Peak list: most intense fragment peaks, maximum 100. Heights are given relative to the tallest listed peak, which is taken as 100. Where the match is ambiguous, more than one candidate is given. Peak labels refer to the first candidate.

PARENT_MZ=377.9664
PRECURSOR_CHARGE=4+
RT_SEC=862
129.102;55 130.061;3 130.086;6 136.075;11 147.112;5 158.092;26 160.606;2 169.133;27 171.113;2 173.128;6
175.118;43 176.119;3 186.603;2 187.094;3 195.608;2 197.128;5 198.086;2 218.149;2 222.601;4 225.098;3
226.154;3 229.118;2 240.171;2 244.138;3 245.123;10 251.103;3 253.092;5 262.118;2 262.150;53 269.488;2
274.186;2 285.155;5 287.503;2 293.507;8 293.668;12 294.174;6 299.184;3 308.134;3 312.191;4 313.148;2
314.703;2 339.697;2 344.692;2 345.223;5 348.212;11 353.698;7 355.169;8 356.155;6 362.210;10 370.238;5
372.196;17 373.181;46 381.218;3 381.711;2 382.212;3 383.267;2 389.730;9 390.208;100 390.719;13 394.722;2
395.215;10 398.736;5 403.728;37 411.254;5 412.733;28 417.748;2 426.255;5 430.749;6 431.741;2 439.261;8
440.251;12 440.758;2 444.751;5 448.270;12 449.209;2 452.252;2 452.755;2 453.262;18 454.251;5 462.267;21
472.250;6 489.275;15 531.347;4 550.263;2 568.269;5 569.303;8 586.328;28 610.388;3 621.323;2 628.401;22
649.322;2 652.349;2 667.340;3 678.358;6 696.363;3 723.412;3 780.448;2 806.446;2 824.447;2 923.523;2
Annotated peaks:
ion	m/z
y1	175.118
y2	262.150
y3	390.208
y3^2	195.608
y4	489.275
y5	586.328
y5^2	293.668
b2^2	129.102
b6	723.412
b6^2	362.210
b7^2	412.733
b8	923.523
b8^2	462.267
y1-NH3	158.092
y2-H2O	244.138
y2-NH3	245.123
y3-H2O	372.196
y3-NH3	373.181
y3-H2O^2	186.603
y3-NH3^2	187.094
y4-NH3	472.250
y5-NH3	569.303
y5-NH3^2	285.155
b2-NH3	240.171
b6-NH3^2	353.698
b7-H2O	806.446
b7-H2O^2	403.728
b8-H2O^2	453.262
int(VP-CO)	169.133
int(VP)	197.128
int(SH)	225.098
y1 M+1	176.119
Proposed sequence: KKLESHTVPVQSR
Match confidence: confident, 99%
Modified residues: none
Matched intensity: 66%
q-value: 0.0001
Protein's organism: Mus musculus
Precursor neutral mass: 1507.836 Da

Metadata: Species of origin: Mus musculus. The sample: material: male germ cells; fraction: fraction 5. The peptides come from proteins digested with trypsin. Instrument: Q Exactive HF, HCD.